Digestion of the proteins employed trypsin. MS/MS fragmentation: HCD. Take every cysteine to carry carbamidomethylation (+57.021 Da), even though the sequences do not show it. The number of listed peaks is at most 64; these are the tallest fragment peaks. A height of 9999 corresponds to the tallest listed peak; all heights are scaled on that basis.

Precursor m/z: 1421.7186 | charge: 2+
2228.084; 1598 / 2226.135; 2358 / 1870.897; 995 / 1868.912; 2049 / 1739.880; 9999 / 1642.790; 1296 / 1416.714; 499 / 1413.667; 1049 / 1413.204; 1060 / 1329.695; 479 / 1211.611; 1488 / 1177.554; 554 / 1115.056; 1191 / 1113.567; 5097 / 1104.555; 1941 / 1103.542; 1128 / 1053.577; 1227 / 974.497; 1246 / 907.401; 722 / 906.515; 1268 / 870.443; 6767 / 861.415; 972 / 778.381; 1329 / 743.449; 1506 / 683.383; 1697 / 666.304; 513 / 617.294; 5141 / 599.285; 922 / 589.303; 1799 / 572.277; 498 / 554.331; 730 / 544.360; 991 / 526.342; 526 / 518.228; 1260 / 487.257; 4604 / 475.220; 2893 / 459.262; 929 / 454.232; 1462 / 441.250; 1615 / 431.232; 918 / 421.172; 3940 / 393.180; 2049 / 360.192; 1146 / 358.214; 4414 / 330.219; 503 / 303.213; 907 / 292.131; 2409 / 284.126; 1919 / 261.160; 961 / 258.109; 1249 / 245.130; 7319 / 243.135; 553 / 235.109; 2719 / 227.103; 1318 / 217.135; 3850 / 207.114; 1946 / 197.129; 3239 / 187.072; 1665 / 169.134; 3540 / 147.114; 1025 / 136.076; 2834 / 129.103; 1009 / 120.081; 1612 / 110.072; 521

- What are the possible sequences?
  YAGEPVPFIEPPESFEFYAQQLRK (almost certain, 99%)

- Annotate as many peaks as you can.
  y14 1739.880
PF internal 245.130
y14^2+ 870.443
b6 617.294
y18^2+ 1113.567
PFIE internal 487.257
PFI internal 358.214
b4 421.172
PF-CO internal 217.135
PV-CO internal 169.134
PV internal 197.129
Y immonium 136.076
b2 235.109
b3 292.131
y18 2226.135
a4 393.180
y15 1868.912
a2 207.114
y18-H2O^2+ 1104.555
GEP internal 284.126
a6 589.303
GE internal 187.072
PVPF internal 441.250
F immonium 120.081
y6 743.449
y20^2+ 1211.611
EP internal 227.103
y13 1642.790
y7 906.515
b5 518.228
AGE internal 258.109
b9 974.497
y8 1053.577
b10 1103.542
precursor-NH3^2+ 1413.204
y1 147.114
y1-H2O 129.103
y4 544.360
b8 861.415
FI internal 261.160
b6-H2O 599.285
y2 303.213
PVPFI internal 554.331
IE internal 243.135
y11 1416.714
y10 1329.695

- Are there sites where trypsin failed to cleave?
  Missed sites: 1, after R23.

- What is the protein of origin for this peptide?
  Leucine-rich PPR motif-containing protein, mitochondrial (LRPPRC, P42704), residues 1365 to 1388.

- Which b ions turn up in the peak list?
  b2, b3, b4, b5, b6, b8, b9 and b10.